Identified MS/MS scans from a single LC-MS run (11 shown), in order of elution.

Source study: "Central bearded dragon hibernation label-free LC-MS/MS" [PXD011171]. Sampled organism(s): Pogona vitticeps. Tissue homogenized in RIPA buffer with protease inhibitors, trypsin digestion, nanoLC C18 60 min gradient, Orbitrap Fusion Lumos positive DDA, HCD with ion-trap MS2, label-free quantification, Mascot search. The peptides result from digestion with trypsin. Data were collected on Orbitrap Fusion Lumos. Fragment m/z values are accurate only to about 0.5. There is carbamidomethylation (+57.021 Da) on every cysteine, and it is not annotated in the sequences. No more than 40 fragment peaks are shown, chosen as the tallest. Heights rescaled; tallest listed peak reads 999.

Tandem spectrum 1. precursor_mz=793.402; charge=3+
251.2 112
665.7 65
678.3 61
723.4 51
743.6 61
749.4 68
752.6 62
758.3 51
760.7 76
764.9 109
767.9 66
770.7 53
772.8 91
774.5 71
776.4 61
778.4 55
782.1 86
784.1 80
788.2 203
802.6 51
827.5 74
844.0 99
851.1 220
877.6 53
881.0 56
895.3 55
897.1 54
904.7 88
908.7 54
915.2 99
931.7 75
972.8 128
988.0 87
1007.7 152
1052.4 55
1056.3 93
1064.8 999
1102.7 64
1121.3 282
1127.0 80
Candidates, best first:
#1 HLNANQPASDRAVAGNGVGSTSVR | 90%
Intensity explained: 46% | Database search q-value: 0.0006 | Order not shown by the fragments: A4-N5, A8-V23
Fragment ions: 251.2 is b2, 678.3 is b6, 802.6 is y17^2, 851.1 is y18^2, 915.2 is y19^2, 1007.7 is y21^2, 1064.8 is y22^2, 1102.7 is b23^2, 1121.3 is y23^2

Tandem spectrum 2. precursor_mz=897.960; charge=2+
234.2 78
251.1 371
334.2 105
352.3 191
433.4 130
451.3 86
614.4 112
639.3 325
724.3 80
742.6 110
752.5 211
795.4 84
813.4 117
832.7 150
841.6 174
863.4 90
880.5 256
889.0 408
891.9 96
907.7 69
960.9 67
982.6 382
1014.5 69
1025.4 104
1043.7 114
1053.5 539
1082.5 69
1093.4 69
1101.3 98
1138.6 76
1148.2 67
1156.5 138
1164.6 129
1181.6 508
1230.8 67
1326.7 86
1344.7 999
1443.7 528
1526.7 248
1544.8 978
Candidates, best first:
#1 LHTVYQATELPETHR | 99%
Intensity explained: 89% | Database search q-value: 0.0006 | Order not shown by the fragments: T8-E9, P11-R15
Fragment ions: 234.2 is b2-NH3, 251.1 is b2, 334.2 is b3-H2O, 352.3 is b3, 433.4 is b4-H2O, 451.3 is b4, 614.4 is b5, 639.3 is y5, 724.3 is b6-H2O, 742.6 is b13^2 or b6, 752.5 is y6, 795.4 is b7-H2O, 813.4 is b7, 832.7 is y14-H2O^2, 841.6 is y14^2, 863.4 is y7-H2O, 889.0 is p-H2O^2, 982.6 is y8, 1025.4 is b9-H2O, 1043.7 is b9, 1053.5 is y9, 1138.6 is b10-H2O, 1156.5 is b10, 1164.6 is y10-NH3, 1181.6 is y10, 1326.7 is y11-H2O, 1344.7 is y11, 1443.7 is y12, 1526.7 is y13-H2O, 1544.8 is y13

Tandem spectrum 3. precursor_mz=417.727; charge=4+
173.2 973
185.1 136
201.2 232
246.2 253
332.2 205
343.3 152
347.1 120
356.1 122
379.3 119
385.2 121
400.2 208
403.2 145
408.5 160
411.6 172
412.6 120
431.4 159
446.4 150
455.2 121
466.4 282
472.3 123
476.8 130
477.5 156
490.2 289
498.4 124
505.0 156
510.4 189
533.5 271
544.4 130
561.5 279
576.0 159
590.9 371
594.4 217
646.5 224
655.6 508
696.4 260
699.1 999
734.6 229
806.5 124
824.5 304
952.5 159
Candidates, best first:
#1 SLASEDIKKSYAEVK | 99%
Intensity explained: 63% | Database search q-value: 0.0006 | Order not shown by the fragments: S1-L2, S10-Y11, A12-E13, V14-K15
Fragment ions: 173.2 is a2, 201.2 is b2, 246.2 is y2, 356.1 is y9^3, 408.5 is b11^3, 446.4 is y4, 466.4 is y12^3, 476.8 is y8^2, 490.2 is y13^3, 533.5 is y9^2, 590.9 is y10^2, 646.5 is y11-H2O^2, 655.6 is y11^2, 696.4 is y6, 699.1 is y12^2, 734.6 is y13^2, 824.5 is y7, 952.5 is y8

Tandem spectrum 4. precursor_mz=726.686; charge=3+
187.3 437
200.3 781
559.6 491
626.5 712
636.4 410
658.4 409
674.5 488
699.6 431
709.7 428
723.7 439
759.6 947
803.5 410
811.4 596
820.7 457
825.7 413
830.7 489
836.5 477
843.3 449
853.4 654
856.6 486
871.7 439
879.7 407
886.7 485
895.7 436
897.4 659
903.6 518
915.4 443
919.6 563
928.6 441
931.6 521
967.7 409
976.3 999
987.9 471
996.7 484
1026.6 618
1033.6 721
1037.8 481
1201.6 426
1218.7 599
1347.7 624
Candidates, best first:
#1 NLCSWAVEGKNCTVNAQVK | 99%
Intensity explained: 31% | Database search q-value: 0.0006 | Order not shown by the fragments: N1-L2, C3-V7, G9-K10, N15-K19
Fragment ions: 200.3 is a2, 559.6 is y5, 658.4 is y6, 674.5 is y12^2, 759.6 is y7, 919.6 is y8, 976.3 is y17^2, 1033.6 is y9, 1218.7 is y11, 1347.7 is y12

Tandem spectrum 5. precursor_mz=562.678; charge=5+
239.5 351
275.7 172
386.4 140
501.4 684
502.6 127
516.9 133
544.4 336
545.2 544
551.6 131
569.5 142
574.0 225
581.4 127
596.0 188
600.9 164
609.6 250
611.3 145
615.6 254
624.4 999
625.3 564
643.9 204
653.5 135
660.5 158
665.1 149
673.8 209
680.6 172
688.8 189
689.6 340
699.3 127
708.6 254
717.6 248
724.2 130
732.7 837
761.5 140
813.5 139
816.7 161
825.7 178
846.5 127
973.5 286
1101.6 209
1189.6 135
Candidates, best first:
#1 THFDPKTFGEGESECGIRPLFEKK | 90%
Intensity explained: 45% | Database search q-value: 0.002 | Order not shown by the fragments: T1-D4, P5-E10, G16-R18, P19-K24
Fragment ions: 501.4 is b4, 502.6 is b4+i, 544.4 is y9^2, 609.6 is b11^2, 624.4 is y10^2, 665.1 is b12-H2O^2, 673.8 is b12^2, 688.8 is y11^2, 717.6 is b13^2, 732.7 is y12^2, 761.5 is y6, 816.7 is y14-H2O^2, 825.7 is y14^2, 1189.6 is a11

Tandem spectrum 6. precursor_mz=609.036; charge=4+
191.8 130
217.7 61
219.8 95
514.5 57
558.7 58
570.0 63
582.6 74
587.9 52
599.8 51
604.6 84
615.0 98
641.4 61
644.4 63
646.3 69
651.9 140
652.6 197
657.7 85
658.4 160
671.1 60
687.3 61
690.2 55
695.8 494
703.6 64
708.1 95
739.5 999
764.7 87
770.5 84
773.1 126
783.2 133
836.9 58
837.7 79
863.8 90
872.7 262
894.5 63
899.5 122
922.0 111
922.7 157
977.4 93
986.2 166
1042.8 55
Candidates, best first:
#1 SMMLQVAKQEMEKEEEEHAR | 99%
Intensity explained: 29% | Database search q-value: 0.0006 | Order not shown by the fragments: Q9-E10, M11-E12, E15-R20
Fragment ions: 514.5 is y8^2, 604.6 is p-H2O^4, 644.4 is y10^2, 657.7 is y16^3, 690.2 is b6, 770.5 is y6, 773.1 is y12^2, 783.2 is y19^3, 836.9 is y13^2, 872.7 is y14^2, 899.5 is y7, 922.0 is y15^2, 986.2 is y16^2, 1042.8 is y17^2

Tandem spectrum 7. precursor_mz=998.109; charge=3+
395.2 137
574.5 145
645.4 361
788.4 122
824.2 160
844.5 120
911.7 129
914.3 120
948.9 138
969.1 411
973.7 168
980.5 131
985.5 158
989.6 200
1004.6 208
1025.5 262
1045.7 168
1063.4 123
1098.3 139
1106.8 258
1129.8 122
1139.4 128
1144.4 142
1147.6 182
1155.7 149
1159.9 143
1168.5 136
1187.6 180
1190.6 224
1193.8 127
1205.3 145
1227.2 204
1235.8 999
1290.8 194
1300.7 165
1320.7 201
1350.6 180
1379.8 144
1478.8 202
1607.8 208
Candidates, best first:
#1 AYCEPCYINTLEQCSVCAKPIMER | 90%
Intensity explained: 32% | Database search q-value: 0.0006 | Order not shown by the fragments: A1-Y2, E4-C6, Y7-N9, S15-V16, A18-K19, P20-R24
Fragment ions: 395.2 is b3, 574.5 is y14^3, 645.4 is y5, 844.5 is y7, 911.7 is y15^2, 1004.6 is y8, 1106.8 is y18^2, 1190.6 is y10, 1290.8 is y21-H2O^2, 1350.6 is y11, 1379.8 is y22^2, 1478.8 is y12, 1607.8 is y13

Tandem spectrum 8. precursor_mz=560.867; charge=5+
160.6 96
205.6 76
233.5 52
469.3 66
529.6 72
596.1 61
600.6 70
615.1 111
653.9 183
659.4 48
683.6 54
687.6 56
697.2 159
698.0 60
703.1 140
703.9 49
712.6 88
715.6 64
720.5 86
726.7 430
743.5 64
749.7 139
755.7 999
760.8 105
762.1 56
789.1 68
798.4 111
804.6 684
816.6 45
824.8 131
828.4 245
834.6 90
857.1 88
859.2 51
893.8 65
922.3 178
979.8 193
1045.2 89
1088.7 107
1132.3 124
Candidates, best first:
#1 MTSAFSSMDGHEDGRELDFSALLRK | 99%
Intensity explained: 30% | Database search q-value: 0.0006 | Order not shown by the fragments: M1-T2, S3-F5, H11-E12, G14-D18, L22-K25
Fragment ions: 469.3 is y12^3, 529.6 is y4, 600.6 is y5, 687.6 is y6, 697.2 is y18^3, 703.1 is y12^2, 712.6 is b7, 760.8 is y13^2, 834.6 is y7, 857.1 is y23^3, 893.8 is y15^2, 922.3 is y16^2, 979.8 is y17^2, 1045.2 is y18^2, 1088.7 is y19^2, 1132.3 is y20^2

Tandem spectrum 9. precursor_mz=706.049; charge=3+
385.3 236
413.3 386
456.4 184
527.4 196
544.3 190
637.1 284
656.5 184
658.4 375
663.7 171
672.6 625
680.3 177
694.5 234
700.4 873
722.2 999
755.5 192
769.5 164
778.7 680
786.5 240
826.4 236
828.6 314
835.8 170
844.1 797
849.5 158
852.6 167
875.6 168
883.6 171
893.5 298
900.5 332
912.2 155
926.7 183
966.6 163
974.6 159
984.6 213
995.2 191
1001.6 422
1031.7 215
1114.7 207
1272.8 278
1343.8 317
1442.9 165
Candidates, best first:
#1 QSDVMIVAGTLTNKMAPALR | 99%
Intensity explained: 74% | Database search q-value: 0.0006 | Order not shown by the fragments: Q1-D3, G9-T10, P17-R20
Fragment ions: 413.3 is b4-NH3, 456.4 is y4, 527.4 is y5, 544.3 is b5-NH3, 637.1 is y12^2, 658.4 is y6, 663.7 is y19^3 or y13-H2O^2, 672.6 is y13^2, 700.4 is p-H2O^3, 722.2 is y14^2, 769.5 is y7-NH3 or y15-H2O^2, 778.7 is y15^2, 786.5 is y7, 826.4 is b8-H2O, 844.1 is y16^2, 883.6 is y8-NH3 or b9-H2O, 893.5 is y17^2, 900.5 is y8, 984.6 is y9-NH3, 1001.6 is y9, 1114.7 is y10, 1272.8 is y12, 1343.8 is y13, 1442.9 is y14

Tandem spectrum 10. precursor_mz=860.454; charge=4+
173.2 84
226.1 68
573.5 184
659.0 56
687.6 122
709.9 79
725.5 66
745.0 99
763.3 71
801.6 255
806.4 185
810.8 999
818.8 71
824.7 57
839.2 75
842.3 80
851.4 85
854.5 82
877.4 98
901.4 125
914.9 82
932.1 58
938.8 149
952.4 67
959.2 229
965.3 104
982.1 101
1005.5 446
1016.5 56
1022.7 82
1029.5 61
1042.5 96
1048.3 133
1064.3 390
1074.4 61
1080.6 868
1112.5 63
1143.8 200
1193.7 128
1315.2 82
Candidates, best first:
#1 TVPQAEALDKVCPIDTVIDLDVPFETIRQR | 99%
Intensity explained: 63% | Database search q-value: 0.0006 | Order not shown by the fragments: T1-V2, A5-E6, P13-I14, L20-D21, V22-R30
Fragment ions: 173.2 is a2, 573.5 is y9^2, 687.6 is y11^2, 709.9 is y18^3, 745.0 is y12^2, 763.3 is y19^3, 801.6 is y13^2, 839.2 is y21^3, 851.4 is y14^2, 877.4 is y22^3, 901.4 is y15^2, 914.9 is y23^3, 938.8 is y24^3, 959.2 is y16^2, 1005.5 is y26^3, 1029.5 is y8-NH3, 1048.3 is y27^3, 1064.3 is y18^2, 1080.6 is y28^3, 1143.8 is y19^2, 1193.7 is y20^2, 1315.2 is y22^2

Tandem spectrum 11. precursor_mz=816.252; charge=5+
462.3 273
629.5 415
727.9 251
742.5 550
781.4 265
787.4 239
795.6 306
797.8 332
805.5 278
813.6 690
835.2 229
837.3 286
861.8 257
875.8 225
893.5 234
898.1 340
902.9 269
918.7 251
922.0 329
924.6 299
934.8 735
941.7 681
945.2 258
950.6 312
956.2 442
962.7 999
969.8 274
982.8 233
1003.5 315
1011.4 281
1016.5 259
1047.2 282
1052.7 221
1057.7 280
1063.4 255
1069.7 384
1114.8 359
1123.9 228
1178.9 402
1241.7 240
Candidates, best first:
#1 ACGVSRPIVACSITIKEGSQLKPQIQSVQQAIERLLV | 90%
Intensity explained: 37% | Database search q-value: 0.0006 | Order not shown by the fragments: A1-C11, S12-E17, S19-L21, P23-V28, E33-V37
Fragment ions: 629.5 is y5, 742.5 is y6, 813.6 is y7, 922.0 is b17^2, 924.6 is y8-NH3, 941.7 is y8, 950.6 is b18^2, 969.8 is y26^3, 1052.7 is y9-NH3, 1069.7 is y9, 1114.8 is b21^2, 1178.9 is b22^2, 1241.7 is b12-NH3